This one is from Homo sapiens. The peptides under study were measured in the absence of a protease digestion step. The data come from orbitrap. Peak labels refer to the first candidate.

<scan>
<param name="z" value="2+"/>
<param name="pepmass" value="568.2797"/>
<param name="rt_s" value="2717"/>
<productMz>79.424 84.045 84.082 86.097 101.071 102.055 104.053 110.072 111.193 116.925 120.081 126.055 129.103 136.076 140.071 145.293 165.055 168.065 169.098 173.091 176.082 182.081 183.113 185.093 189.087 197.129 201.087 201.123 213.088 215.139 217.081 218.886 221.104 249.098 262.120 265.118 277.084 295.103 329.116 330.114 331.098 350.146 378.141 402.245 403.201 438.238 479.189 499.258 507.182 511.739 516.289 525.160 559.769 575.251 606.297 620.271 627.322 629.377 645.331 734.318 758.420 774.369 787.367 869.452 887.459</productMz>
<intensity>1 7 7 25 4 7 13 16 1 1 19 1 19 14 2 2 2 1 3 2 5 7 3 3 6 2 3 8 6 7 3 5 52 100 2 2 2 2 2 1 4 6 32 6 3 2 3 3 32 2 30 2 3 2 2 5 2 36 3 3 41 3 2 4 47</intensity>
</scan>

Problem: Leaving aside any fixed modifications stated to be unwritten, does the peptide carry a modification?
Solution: Yes, modified as follows: cyclisation to pyroglutamate on the N-terminus.

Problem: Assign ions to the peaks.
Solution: 84.045 is a_1, 86.097 is L/I immonium, 101.071 is Q immonium, 102.055 is E immonium, 110.072 is H immonium, 221.104 is a_2, 249.098 is b_2, 350.146 is a_3, 378.141 is b_3, 402.245 is y_3, 479.189 is a_4, 499.258 is y_4-NH3, 507.182 is b_4, 516.289 is y_4, 559.769 is prec-NH3 2+, 620.271 is b_5, 629.377 is y_5, 734.318 is b_6, 758.420 is y_6, 869.452 is y_7-H2O, 887.459 is y_7

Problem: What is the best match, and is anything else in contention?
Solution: (-17.03)-QHEELNNRI (almost certain, 99%)

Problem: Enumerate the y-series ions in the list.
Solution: y3, y4, y5, y6 and y7.

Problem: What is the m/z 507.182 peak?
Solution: At m/z 507.182 the ion is b_4, which denotes the first 4 residues (QHEE), charge 1+.

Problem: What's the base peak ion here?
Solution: mz=249.098; ion=b_2; description=the first 2 residues (QH), charge 1+

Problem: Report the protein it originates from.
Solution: Early endosome antigen 1 (EEA1, Q15075), residues 826 to 834.